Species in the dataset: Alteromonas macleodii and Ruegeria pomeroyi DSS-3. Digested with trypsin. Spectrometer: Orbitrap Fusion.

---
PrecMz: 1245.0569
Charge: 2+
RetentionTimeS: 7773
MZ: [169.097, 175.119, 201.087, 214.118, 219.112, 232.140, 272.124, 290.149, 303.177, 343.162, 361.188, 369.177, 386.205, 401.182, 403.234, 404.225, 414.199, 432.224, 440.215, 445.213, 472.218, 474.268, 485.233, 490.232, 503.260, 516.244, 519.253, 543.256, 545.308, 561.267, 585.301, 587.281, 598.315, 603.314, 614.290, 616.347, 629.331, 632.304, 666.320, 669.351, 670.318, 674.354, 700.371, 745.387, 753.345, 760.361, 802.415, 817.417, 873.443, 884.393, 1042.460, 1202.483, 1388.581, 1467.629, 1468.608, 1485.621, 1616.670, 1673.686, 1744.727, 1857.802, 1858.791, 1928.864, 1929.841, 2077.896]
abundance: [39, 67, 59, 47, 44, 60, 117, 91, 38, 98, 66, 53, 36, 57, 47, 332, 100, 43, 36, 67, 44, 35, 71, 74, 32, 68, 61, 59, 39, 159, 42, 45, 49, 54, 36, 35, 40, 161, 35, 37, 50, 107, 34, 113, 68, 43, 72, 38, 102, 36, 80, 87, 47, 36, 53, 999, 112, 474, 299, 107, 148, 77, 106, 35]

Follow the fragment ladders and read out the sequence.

The precursor has m/z 1245.0569 and charge 2+, which gives a neutral mass of 2488.099 Da.

Start at 19.018 (water plus a proton) and follow the y series from the C-terminus:
y1 175.119: +156.101 = R
y2 232.140: +57.021 = G
y3 303.177: +71.037 = A
y4 404.225: +101.048 = T
y5 519.253: +115.028 = D
y6 666.320: +147.067 = F
y7 753.345: +87.025 = S
y8 884.393: +131.048 = M
y10 1042.460: +158.067 = a mass that would fit A + S, or G + T
y11 1202.483: +160.023 = C(+57.02)
y12 1388.581: +186.098 = W
y13 1485.621: +97.040 = P
y14 1616.670: +131.049 = M
y15 1673.686: +57.016 = G
y16 1744.727: +71.041 = A
y17 1857.802: +113.075 = L/I
Intact peptide (MH+) less the final y ion: 631.30 = a gap of unknown composition

From the N-terminus, the b series, with one proton (1.007) as its origin:
b(n) 214.118: +213.111 = a mass that would fit G + R, or N + V
b(n) 343.162: +129.044 = E
b(n) 414.199: +71.037 = A
b(n) 561.267: +147.068 = F
b(n) 632.304: +71.037 = A
b(n) 745.387: +113.083 = L/I
b(n) 873.443: +128.056 = a mass that would fit Q, or A + G

Putting the steps together: <213.111>EAFALAGMPWC[+57.0215]<158.067>MSFDTAGR. This is not a full sequence. I and L are not distinguished.

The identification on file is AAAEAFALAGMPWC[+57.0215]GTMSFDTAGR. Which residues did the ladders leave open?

213.111: AAA, 213.111 by calculation
158.067: GT, 158.069 by calculation
Peptide mass: 2488.097 Da (calculated).

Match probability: 99%
Identified fragments: 175.119 = y1 | 232.140 = y2 | 303.177 = y3 | 404.225 = y4 | 519.253 = y5 | 666.320 = y6 | 753.345 = y7 | 884.393 = y8 | 1042.460 = y10 | 1202.483 = y11 | 1388.581 = y12 | 1485.621 = y13 | 1616.670 = y14 | 1673.686 = y15 | 1744.727 = y16 | 1857.802 = y17 | 1928.864 = y18 | 214.118 = b3 | 343.162 = b4 | 414.199 = b5 | 561.267 = b6 | 632.304 = b7 | 745.387 = b8 | 873.443 = b10 | 1467.629 = y13-H2O | 1468.608 = y13-NH3 | 543.256 = b6-H2O | 614.290 = b7-H2O | 386.205 = a5 | 201.087 = internal AE | 219.112 = internal AF | 272.124 = internal AAE | 290.149 = internal AFA | 403.234 = internal AFAL | 1858.791 = y17 isotope